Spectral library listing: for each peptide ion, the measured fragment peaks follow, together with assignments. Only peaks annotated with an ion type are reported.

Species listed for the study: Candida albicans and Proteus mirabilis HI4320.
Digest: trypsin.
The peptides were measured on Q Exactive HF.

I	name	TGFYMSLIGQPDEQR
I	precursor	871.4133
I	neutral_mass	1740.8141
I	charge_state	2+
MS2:
120.081 100 imm F, 136.075 37 imm Y, 175.119 34 y1, 201.123 18 int(SL), 286.150 8 y2-NH3,
303.177 28 y2, 306.146 34 b3, 415.195 7 y7++, 432.218 34 y3, 627.268 15 y5-NH3,
644.299 35 y5, 829.381 66 y7, 942.458 36 y8, 1055.541 17 y9, 1142.585 33 y10,
1273.608 21 y11
//
ID confidence: 99%

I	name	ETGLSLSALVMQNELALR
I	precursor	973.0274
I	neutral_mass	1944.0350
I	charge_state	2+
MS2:
175.119 83 y1, 213.088 14 b2-H2O, 240.134 28 int(GLS-H2O), 254.150 16 int(TGL-H2O), 258.144 18 int(GLS),
270.107 34 b3-H2O, 271.176 13 y2-NH3, 272.160 21 int(TGL), 288.120 37 b3, 288.202 18 y2,
314.169 14 int(ELA), 359.193 17 int(TGLS), 359.238 32 y3, 373.207 19 a4, 383.194 19 b4-H2O,
401.210 45 b4, 470.223 42 b5-H2O, 472.326 23 y4, 488.230 11 b5, 503.191 10 int(MQNE),
583.306 11 b6-H2O, 601.372 12 y5, 715.406 19 y6, 825.465 11 y7-H2O, 826.439 14 y7-NH3,
843.464 37 y7, 1073.579 100 y9, 1186.662 67 y10, 1230.661 25 b12, 1257.691 55 y11,
1344.741 95 y12, 1457.812 23 y13, 1544.830 34 y14
//
ID confidence: 99%

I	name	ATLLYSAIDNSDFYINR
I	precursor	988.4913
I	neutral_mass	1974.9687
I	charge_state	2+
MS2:
120.081 8 imm F, 136.075 32 imm Y, 145.097 3 a2, 155.082 10 b2-H2O, 158.092 4 y1-NH3,
173.092 9 b2, 175.119 21 y1, 185.129 3 int(AI), 187.143 3 int(TL-CO), 197.129 5 int(TL-H2O),
199.180 7 int(LL-CO), 202.082 3 int(NS), 215.139 8 int(TL), 227.176 9 int(LL), 229.118 2 int(ID),
230.077 5 int(DN), 233.092 5 int(YS-H2O), 249.160 9 int(LY-CO), 251.101 4 int(YS), 268.165 100 b3-H2O,
272.134 9 y2-NH3, 277.154 6 int(LY), 283.142 2 int(FY-CO), 286.176 25 b3, 289.161 14 y2,
304.129 7 int(YSA-H2O), 310.212 2 int(TLL-H2O), 311.137 3 int(FY), 322.140 4 int(YSA), 328.223 5 int(TLL),
371.265 10 a4, 399.261 12 b4, 402.244 11 y3, 435.223 3 int(LYSA), 548.285 3 y4-NH3,
562.318 2 b5, 565.311 11 y4, 631.347 2 b6-H2O, 712.378 53 y5, 810.368 3 y6-NH3,
827.399 7 y6, 914.439 9 y7, 1011.447 6 y8-NH3, 1028.478 32 y8, 1143.506 26 y9,
1256.589 20 y10, 1327.628 13 y11, 1396.646 2 y12-H2O, 1397.626 4 y12-NH3, 1414.658 33 y12,
1560.685 3 y13-NH3, 1577.724 19 y13
//
ID confidence: 99%

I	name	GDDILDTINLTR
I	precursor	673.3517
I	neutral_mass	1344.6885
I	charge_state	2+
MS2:
145.061 8 a2, 158.092 5 y1-NH3, 173.056 38 b2, 175.119 25 y1, 187.144 7 int(TI-CO),
197.128 3 int(TI-H2O), 199.180 5 int(IL-CO), 200.140 5 int(IN-CO), 201.123 37 int(DI-CO), 215.139 6 int(TI),
217.081 4 int(DT), 227.175 3 int(IL), 228.134 9 int(IN), 229.118 11 int(DI), 231.061 8 int(DD),
259.139 9 y2-NH3, 270.071 11 b3-H2O, 276.167 12 y2, 288.082 100 b3, 311.170 2 int(TIN-H2O),
312.155 8 int(LDT-H2O), 329.182 8 int(TIN), 330.164 8 int(LDT), 342.201 2 int(DIL), 372.224 4 y3-NH3,
373.172 26 a4, 383.156 3 b4-H2O, 389.251 7 y3, 401.166 21 b4, 444.207 5 int(DTIN),
503.293 25 y4, 514.252 2 b5, 599.355 2 y5-NH3, 616.378 17 y5, 699.417 4 y6-H2O,
717.424 64 y6, 814.440 10 y7-H2O, 832.451 90 y7, 927.527 9 y8-H2O, 928.513 6 y8-NH3,
945.535 86 y8, 1058.615 5 y9, 1173.643 2 y10
//
ID confidence: 99%

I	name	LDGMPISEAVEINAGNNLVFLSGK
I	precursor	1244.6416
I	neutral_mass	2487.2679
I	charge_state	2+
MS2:
120.081 14 imm F, 129.102 18 y1-H2O, 130.086 6 y1-NH3, 147.113 16 y1, 183.149 64 int(PI-CO),
201.123 11 a2, 204.134 20 y2, 211.144 40 int(PI), 229.118 17 b2, 233.165 7 int(FL-CO),
261.159 6 int(FL), 270.106 5 int(SEA-H2O), 273.157 5 y3-H2O, 280.165 16 int(PIS-H2O), 286.141 86 b3,
288.117 26 int(SEA), 291.166 73 y3, 298.177 30 int(PIS), 300.158 7 int(EAV), 304.094 10 int(DGM),
387.190 9 int(SEAV), 389.182 9 a4, 404.251 35 y4, 417.174 5 b4, 427.220 30 int(PISE),
514.232 6 b5, 551.319 100 y5, 597.323 12 int(PISEAV), 627.309 6 b6, 650.386 33 y6,
763.466 14 y7, 877.511 11 y8, 914.440 7 b9, 1048.565 19 y10, 1119.609 14 y11,
1233.648 17 y12, 1234.646 18 y12 iso1, 1346.732 11 y13, 1475.794 10 y14, 1574.853 9 y15,
1861.952 7 y18
//
ID confidence: 99%